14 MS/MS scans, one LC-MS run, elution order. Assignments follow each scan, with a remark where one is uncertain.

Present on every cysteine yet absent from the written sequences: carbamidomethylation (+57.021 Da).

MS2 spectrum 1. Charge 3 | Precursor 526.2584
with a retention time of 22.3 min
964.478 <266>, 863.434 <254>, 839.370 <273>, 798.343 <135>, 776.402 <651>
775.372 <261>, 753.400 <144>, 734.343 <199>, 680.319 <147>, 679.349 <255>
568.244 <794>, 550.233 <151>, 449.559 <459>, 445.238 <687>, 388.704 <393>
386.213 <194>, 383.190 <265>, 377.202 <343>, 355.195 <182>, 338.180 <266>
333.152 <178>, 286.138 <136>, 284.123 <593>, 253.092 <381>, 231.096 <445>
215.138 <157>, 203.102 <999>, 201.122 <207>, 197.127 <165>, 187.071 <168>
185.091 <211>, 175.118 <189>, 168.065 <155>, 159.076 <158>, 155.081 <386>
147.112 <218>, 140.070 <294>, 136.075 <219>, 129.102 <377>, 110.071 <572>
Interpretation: TEPGEVTSPPHPSNK, very high, 99%
Formula: C67H105N19O25 | Error: +0.3 ppm
What each peak is: 110.071: immonium H | 129.102: y1-H2O | 147.112: y1 | 203.102: a2 | 231.096: b2 | 284.123: EPG internal | 286.138: GEV internal | 383.190: PGEV internal | 388.704: y7++ | 445.238: y4 | 449.559: y13+++ | 679.349: y6 | 776.402: y7 | 863.434: y8 | 964.478: y9

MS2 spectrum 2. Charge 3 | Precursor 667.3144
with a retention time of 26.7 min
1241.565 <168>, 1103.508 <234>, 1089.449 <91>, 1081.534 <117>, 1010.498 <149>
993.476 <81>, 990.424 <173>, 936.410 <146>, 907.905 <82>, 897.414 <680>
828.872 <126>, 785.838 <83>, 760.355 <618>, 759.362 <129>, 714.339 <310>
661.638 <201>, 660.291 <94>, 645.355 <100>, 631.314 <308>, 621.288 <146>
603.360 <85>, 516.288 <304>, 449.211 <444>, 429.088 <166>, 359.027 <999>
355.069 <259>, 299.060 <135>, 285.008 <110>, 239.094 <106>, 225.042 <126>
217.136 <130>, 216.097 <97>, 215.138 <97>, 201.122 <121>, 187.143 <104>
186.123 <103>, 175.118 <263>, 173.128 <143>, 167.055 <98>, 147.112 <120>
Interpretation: KGSASDNVCAIHEDAAQAR, very high, 99%
Formula: C79H130N28O31S | Error: +1.8 ppm
What each peak is: 175.118: y1 | 186.123: b2 | 216.097: GSA internal | 449.211: y8++ | 516.288: y5 | 621.288: y11++ | 631.314: y6 | 660.291: b7 | 661.638: precursor-NH3+++ | 759.362: b8 | 760.355: y7 | 828.872: y15++ | 897.414: y8 | 907.905: y17++ | 936.410: y18++ | 990.424: b10 | 993.476: y9-NH3 | 1010.498: y9 | 1081.534: y10 | 1103.508: b11 | 1241.565: y11

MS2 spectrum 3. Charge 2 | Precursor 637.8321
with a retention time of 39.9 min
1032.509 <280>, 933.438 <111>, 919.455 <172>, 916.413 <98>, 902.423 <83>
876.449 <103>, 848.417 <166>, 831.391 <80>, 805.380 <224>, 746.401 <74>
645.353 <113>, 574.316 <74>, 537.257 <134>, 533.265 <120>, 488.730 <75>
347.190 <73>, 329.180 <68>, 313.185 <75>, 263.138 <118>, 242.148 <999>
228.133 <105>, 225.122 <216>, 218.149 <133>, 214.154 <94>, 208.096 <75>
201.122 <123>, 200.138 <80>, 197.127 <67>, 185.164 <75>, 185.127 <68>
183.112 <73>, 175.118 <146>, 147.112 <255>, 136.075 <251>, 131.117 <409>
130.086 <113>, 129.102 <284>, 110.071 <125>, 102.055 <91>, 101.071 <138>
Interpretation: LQVQCANIEAK as its M+1 isotope, high, 90%
Formula: C53H92N16O18S
What each peak is: 101.071: immonium Q | 102.055: immonium E | 129.102: y1-H2O | 130.086: y1-NH3 | 147.112: y1 | 200.138: y2-H2O | 201.122: y2-NH3 | 214.154: a2 | 218.149: y2 | 225.122: b2-NH3 | 228.133: QV internal | 242.148: b2 | 329.180: y3-H2O | 347.190: y3 | 574.316: y5 | 645.353: y6 | 805.380: y7 | 916.413: y8-NH3 | 933.438: y8 | 1032.509: y9

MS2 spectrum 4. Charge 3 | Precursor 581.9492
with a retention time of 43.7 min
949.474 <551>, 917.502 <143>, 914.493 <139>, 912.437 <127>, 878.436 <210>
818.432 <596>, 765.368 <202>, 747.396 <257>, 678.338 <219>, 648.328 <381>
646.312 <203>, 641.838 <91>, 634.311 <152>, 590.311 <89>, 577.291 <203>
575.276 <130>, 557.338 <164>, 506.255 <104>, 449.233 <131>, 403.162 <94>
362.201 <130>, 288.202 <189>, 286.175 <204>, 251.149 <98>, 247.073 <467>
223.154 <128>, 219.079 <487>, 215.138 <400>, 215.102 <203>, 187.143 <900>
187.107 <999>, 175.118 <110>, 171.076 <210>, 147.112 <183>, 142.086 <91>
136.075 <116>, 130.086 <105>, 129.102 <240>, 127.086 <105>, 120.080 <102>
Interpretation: DVSCGANHTLVLDSQK, high, 90%
Formula: C71H118N22O27S | Error: +0.0 ppm
What each peak is: 129.102: y1-H2O | 130.086: y1-NH3 | 147.112: y1 | 187.107: a2 | 215.102: b2 | 362.201: y3 | 590.311: y5 | 634.311: b12++ | 641.838: y12++ | 765.368: y14++
Probably mixed in: TLAMLQNSSAK, 2+, precursor 582.31. Ions: 215.138: b2 | 286.175: b3 | 506.255: y5 | 747.396: y7 | 878.436: y8 | 949.474: y9

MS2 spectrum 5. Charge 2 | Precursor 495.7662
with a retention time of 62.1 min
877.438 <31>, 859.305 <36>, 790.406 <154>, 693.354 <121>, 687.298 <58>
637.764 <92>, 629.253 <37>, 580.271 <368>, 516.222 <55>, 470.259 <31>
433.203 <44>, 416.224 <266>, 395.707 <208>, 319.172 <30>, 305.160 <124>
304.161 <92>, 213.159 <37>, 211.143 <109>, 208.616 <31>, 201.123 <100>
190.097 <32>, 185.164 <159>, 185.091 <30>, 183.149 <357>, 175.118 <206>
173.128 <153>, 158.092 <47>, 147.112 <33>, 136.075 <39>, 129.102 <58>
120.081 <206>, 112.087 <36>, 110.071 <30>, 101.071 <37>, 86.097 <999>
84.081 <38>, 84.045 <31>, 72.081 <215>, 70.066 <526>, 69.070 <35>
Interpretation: ISPIFEER, very high, 99%
Formula: C45H71N11O14 | Error: -0.4 ppm
What each peak is: 70.066: immonium P | 84.045: immonium E-H2O | 86.097: immonium L/I | 112.087: immonium R-NH3 | 120.081: immonium F | 158.092: y1-NH3 | 173.128: a2 | 175.118: y1 | 183.149: PI-CO internal | 185.091: SP internal | 201.123: b2 | 211.143: PI internal | 304.161: y2 | 395.707: y6++ | 433.203: y3 | 580.271: y4 | 693.354: y5 | 790.406: y6 | 877.438: y7

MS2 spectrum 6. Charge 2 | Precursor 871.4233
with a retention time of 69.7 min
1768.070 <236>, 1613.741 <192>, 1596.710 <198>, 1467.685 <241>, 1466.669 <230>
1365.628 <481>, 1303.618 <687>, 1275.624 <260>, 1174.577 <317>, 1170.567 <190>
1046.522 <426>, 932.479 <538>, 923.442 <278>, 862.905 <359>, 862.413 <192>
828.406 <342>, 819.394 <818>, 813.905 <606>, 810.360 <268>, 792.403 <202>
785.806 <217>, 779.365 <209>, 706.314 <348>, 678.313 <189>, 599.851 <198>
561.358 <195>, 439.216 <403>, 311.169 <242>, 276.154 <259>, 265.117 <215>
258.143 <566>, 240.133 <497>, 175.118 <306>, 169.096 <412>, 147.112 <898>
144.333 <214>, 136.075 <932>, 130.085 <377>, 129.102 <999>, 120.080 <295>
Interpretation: DRAEAYILNQEYEK, very high, 98%
Formula: C76H116N20O27 | Error: +0.1 ppm
What each peak is: 129.102: y1-H2O | 130.085: y1-NH3 | 136.075: immonium Y | 147.112: y1 | 258.143: y2-H2O | 276.154: y2 | 439.216: y3 | 678.313: a6 | 706.314: b6 | 810.360: y6 | 813.905: y13++ | 819.394: b7 | 862.413: precursor-H2O++ | 862.905: precursor-NH3++ | 923.442: y7 | 932.479: b8 | 1046.522: b9 | 1174.577: b10 | 1275.624: a11 | 1303.618: b11

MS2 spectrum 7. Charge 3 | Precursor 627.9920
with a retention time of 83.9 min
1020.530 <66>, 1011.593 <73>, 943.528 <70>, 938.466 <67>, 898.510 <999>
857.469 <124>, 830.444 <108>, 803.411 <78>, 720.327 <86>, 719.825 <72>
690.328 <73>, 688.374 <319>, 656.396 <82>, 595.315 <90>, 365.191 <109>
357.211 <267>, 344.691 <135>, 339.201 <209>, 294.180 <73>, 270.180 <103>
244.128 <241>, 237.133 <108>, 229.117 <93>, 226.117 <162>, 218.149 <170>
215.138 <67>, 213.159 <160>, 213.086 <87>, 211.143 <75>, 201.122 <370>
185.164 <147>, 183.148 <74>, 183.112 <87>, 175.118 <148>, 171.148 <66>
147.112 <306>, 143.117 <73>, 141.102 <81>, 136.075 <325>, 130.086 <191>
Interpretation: INHVFNHYSNPDLLAK, high, 90%
Formula: C86H128N24O24 | Error: +0.4 ppm
What each peak is: 130.086: y1-NH3 | 136.075: immonium Y | 147.112: y1 | 201.122: y2-NH3 | 218.149: y2 | 365.191: b3 | 656.396: y6 | 719.825: b12++ | 720.327: b12++ 13C | 857.469: y8 | 1020.530: y9

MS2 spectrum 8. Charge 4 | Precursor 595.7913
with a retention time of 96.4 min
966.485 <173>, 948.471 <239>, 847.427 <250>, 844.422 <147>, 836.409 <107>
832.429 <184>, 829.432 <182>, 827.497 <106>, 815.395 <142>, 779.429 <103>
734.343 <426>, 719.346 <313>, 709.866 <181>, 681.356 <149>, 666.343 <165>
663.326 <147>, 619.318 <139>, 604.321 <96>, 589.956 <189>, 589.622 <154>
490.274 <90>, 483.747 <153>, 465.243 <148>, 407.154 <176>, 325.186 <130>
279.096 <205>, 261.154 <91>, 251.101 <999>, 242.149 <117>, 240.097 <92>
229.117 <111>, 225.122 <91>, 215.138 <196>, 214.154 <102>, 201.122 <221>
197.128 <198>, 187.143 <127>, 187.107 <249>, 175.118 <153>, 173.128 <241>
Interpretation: DYQLDVNNGPNALHGGLHGFNK, high, 90%
Formula: C104H154N32O33 | Error: +0.2 ppm
What each peak is: 201.122: LD-CO internal | 214.154: QL-CO internal | 229.117: LD internal | 242.149: QL internal | 251.101: a2 | 261.154: y2 | 279.096: b2 | 407.154: b3 | 465.243: y4 | 483.747: y9++ | 681.356: y13++ | 709.866: y14++ | 815.395: y16-NH3++ | 829.432: y8 | 966.485: y9

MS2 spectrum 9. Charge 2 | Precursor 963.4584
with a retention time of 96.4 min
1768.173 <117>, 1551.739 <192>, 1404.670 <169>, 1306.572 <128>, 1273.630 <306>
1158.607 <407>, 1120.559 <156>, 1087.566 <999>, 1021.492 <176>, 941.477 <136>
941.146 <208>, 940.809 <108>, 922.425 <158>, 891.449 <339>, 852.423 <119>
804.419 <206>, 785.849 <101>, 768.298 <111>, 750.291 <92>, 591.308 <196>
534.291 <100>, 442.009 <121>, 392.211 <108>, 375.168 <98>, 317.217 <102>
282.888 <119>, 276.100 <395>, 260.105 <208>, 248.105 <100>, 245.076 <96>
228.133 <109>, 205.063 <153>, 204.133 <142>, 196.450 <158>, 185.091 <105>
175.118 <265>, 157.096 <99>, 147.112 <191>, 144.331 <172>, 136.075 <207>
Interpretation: M(+15.99)GAVFMDAPVSGGVGAASSAK, very high, 99%
Formula: C81H132N22O28S2 | Error: -0.0 ppm
What each peak is: 147.112: y1 | 157.096: GV internal | 205.063: b2 | 228.133: GAV internal | 248.105: a3 | 276.100: b3 | 375.168: b4 | 392.211: y4 | 534.291: y6 | 591.308: y7 | 750.291: b7-H2O | 768.298: b7 | 804.419: y10 | 852.423: y19-H2O++ | 891.449: y11 | 1087.566: y13 | 1158.607: y14 | 1273.630: y15 | 1404.670: y16 | 1551.739: y17

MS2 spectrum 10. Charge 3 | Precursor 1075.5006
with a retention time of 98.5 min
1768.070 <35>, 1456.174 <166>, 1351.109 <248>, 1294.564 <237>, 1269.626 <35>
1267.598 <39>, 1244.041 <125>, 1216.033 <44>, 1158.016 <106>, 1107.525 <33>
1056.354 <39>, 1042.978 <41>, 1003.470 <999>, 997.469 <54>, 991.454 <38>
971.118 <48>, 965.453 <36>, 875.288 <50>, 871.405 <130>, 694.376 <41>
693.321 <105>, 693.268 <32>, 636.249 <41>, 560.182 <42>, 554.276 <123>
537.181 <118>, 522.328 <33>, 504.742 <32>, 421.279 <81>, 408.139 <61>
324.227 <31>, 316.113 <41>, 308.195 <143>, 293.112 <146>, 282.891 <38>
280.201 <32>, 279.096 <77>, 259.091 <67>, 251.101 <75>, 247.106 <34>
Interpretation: SEPPIITGDTEEVDLQDYDVSQSSSSGGRR, high, 90%
Formula: C132H210N38O56 | Error: +1.5 ppm
What each peak is: 308.195: PPI internal | 324.227: PII internal | 421.279: PPII internal | 504.742: y10++ | 522.328: PPIIT internal | 554.276: y11++ | 693.321: y13++ | 871.405: y16++ | 971.118: y27+++ | 991.454: y10-NH3 | 1003.470: y28+++ | 1042.978: y19++ | 1158.016: y21++ | 1244.041: y23++ | 1294.564: y24++ | 1351.109: y25++ | 1456.174: y27++

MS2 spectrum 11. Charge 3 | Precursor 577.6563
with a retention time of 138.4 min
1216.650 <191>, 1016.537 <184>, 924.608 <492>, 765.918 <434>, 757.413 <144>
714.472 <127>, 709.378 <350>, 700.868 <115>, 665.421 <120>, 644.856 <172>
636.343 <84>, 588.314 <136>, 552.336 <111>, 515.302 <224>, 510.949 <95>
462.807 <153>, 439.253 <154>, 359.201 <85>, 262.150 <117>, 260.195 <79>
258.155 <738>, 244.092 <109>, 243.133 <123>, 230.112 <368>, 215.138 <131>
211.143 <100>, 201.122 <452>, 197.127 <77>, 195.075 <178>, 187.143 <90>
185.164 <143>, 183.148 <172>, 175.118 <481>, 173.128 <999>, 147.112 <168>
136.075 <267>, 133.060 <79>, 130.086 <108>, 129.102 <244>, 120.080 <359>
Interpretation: SLLELLFERDPSRR, very high, 99%
Formula: C76H127N23O23 | Error: -0.3 ppm
What each peak is: 120.080: immonium F | 173.128: a2 | 175.118: y1 | 201.122: b2 | 215.138: LE-CO internal | 243.133: LE internal | 258.155: y4++ | 510.949: y12+++ | 515.302: y4 | 588.314: y9++ | 636.343: y10-NH3++ | 644.856: y10++ | 700.868: b12++ | 709.378: y11++ | 765.918: y12++ | 1216.650: b10

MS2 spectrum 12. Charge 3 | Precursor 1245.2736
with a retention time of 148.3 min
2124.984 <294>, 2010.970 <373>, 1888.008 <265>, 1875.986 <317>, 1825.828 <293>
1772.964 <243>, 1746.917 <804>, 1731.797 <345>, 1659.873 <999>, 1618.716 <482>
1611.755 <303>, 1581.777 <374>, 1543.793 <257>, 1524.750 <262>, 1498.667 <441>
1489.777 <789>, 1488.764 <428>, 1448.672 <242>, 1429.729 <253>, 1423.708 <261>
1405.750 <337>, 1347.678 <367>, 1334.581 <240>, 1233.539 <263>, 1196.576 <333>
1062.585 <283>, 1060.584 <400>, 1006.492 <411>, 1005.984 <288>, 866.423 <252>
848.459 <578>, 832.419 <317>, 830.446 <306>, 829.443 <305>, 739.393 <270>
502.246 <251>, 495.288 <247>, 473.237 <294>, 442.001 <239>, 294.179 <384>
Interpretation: YPSDPEHWTGLGALSLALDEGTNLDSQQFTTTIR, low, 60%; alternatively anything else, low, 40%
What each peak is: 848.459: y7-H2O | 1196.576: y10 | 1423.708: y12 | 1498.667: b28++ | 1524.750: y13 | 1581.777: y14 | 1611.755: b15 | 1825.828: y16

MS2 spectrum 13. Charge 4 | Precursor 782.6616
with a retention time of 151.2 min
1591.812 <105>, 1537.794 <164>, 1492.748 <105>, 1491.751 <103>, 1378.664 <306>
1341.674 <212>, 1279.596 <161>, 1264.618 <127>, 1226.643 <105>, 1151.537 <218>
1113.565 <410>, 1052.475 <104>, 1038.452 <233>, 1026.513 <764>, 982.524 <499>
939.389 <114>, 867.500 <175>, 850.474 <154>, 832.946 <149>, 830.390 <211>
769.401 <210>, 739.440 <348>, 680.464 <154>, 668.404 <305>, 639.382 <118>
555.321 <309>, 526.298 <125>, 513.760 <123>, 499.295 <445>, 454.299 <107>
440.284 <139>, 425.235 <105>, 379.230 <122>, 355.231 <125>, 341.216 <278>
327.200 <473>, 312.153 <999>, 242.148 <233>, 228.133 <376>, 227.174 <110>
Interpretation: VLNLLWNLAHSDDVPVDIMDQALSAHIK, high, 90%
Formula: C140H223N37O42S | Error: +0.0 ppm
What each peak is: 312.153: DVP internal | 327.200: b3 | 341.216: LNL internal | 425.235: PVDI internal | 440.284: b4 | 454.299: LNLL internal | 555.321: y5 | 668.404: y6 | 739.440: b6 | 769.401: y14++ | 850.474: y8-NH3 | 867.500: y8 | 982.524: y9 | 1113.565: y10 | 1226.643: y11 | 1341.674: y12 | 1491.751: b13 | 1492.748: b13 13C | 1537.794: y14

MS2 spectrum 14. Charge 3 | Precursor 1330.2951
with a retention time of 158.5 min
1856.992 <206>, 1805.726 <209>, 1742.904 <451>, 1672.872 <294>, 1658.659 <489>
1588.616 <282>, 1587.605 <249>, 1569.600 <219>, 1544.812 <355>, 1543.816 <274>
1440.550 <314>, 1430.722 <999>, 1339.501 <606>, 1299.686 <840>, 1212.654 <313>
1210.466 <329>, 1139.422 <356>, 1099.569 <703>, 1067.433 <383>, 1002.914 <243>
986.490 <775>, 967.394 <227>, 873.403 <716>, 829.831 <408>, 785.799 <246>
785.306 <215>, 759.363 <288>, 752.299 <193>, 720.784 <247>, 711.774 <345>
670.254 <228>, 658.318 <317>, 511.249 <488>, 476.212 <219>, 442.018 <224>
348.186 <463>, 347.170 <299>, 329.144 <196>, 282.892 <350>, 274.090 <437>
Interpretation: PEEMHQEEEAETFAFQAEIAQLMSLIINTFYSNK, very high, 99%
Formula: C177H266N42O59S2 | Error: +2.2 ppm
What each peak is: 329.144: QAE internal | 347.170: AFQ internal | 348.186: y3 | 476.212: FQAE internal | 511.249: y4 | 658.318: y5 | 670.254: b11++ | 711.774: b12-H2O++ | 720.784: b12++ | 752.299: b6 | 759.363: y6 | 785.306: b13-H2O++ | 785.799: b13-NH3++ | 829.831: b14++ | 873.403: y7 | 967.394: b16++ | 986.490: y8 | 1002.914: b17++ | 1067.433: b18++ | 1099.569: y9 | 1139.422: b9 | 1210.466: b10 | 1212.654: y10 | 1299.686: y11 | 1339.501: b11 | 1430.722: y12 | 1440.550: b12 | 1543.816: y13 | 1544.812: y13 13C | 1569.600: b13-H2O | 1587.605: b13 | 1588.616: b13 13C | 1658.659: b14 | 1742.904: y15 | 1805.726: b15

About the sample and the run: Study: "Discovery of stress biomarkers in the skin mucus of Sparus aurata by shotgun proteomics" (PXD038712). Species of origin: Sparus aurata. The sample: material: skin mucus; treatment: hypoxia. The digesting enzyme was trypsin. MS/MS acquired on Q Exactive.